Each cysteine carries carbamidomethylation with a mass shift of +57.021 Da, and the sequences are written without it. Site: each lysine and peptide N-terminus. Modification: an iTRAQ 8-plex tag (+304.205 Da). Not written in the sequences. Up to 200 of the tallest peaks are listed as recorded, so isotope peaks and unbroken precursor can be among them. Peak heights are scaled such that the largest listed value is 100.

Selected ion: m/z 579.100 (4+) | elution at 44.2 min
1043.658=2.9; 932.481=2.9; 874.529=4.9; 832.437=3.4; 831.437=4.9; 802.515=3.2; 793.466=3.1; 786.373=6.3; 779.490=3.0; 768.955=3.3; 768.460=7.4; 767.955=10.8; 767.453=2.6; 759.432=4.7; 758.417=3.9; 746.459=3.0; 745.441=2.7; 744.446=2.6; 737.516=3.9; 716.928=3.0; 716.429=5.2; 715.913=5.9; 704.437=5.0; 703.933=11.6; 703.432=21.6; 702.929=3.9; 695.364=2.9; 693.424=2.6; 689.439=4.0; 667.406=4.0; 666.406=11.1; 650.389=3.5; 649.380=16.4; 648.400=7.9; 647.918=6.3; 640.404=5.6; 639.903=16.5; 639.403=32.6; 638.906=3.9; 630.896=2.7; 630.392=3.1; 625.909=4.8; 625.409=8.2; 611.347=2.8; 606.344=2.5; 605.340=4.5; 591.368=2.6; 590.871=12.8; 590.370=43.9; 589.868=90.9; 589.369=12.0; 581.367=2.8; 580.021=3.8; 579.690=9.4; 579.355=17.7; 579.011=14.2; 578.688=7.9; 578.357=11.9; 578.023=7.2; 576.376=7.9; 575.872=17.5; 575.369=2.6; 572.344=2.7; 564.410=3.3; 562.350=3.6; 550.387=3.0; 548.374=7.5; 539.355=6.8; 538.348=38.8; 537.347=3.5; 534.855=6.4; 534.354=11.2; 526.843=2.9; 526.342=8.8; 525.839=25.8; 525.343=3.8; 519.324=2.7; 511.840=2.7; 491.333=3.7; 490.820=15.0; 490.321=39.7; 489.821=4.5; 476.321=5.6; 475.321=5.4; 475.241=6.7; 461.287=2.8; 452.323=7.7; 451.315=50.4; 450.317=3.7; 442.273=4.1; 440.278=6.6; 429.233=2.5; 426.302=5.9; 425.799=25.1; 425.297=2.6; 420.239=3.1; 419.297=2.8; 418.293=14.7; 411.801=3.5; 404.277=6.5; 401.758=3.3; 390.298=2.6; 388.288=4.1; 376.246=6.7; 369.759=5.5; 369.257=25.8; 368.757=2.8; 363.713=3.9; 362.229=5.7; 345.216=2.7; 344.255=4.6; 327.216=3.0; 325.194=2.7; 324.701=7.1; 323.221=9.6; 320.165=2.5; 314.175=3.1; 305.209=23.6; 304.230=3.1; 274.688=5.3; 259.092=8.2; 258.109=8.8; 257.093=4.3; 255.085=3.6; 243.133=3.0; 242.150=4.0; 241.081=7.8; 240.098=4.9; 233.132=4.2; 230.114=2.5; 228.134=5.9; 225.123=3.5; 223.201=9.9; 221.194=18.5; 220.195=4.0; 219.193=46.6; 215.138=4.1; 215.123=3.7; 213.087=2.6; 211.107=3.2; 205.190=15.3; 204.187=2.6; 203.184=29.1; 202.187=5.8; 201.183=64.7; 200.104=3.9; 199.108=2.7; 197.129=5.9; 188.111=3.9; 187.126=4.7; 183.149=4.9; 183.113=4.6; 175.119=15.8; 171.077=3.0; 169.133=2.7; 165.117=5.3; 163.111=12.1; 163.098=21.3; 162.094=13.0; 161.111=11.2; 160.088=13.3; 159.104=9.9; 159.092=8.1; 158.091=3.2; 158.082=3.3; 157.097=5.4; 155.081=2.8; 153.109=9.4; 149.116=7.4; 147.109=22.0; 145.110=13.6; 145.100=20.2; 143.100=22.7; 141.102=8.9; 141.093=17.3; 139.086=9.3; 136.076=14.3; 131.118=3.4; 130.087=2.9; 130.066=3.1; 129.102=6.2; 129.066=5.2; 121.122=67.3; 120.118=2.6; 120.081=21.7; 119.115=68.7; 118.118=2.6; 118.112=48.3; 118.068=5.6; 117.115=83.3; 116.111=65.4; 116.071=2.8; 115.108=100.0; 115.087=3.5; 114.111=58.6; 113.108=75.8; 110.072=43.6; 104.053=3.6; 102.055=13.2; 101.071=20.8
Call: KLEAQVQELQSK, 99%
Modifications: only the fixed ones
Chemical formula: C81[13C]21H177N26[15N]3O30
Monoisotopic mass: 2312.3832 Da
Intensity explained: 52%
Cleavages seen: 11 of 11
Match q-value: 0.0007
Organism: Homo sapiens
Order not fixed by the main ion series: none
Matched peaks:
mz,ion
115.108,reporter
589.868,b5++
117.115,reporter
113.108,reporter
119.115,reporter
121.122,reporter
116.111,reporter
114.111,reporter
451.315,y1
118.112,reporter
590.370,b5++ 13C
490.321,b3++
538.348,y2
639.403,b6++
369.257,b1++
525.839,b4++
425.799,b2++
305.209,tag ion
703.432,b7++
101.071,imm(Q)
639.903,b6++ 13C
649.380,y3-NH3
490.820,b3++ 13C
102.055,imm(E)
590.871,b5++ 13C2
703.933,b7++ 13C
666.406,y3
767.955,b8++
526.342,b4++ 13C
648.400,y3-H2O
768.460,b8++ 13C
324.701,y3-H2O++
539.355,y2 13C
426.302,b2++ 13C
640.404,b6++ 13C2
369.759,b1++ 13C
704.437,b7++ 13C2
759.432,b8-NH3++
667.406,y3 13C
737.516,b1
650.389,y3-NH3 13C
768.955,b8++ 13C2
630.392,b6-H2O++
779.490,y4
526.843,b4++ 13C2
325.194,y3-NH3++
630.896,b6-H2O++ 13C
118.118,reporter
591.368,b5++ 13C3
120.118,reporter

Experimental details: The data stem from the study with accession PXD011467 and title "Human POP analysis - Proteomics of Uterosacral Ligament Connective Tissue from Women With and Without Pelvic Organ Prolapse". Species: Homo sapiens. Sample details: material: uterosacral ligament connective tissue. Enzymatic digestion was performed using trypsin. The spectra were recorded on Q Exactive.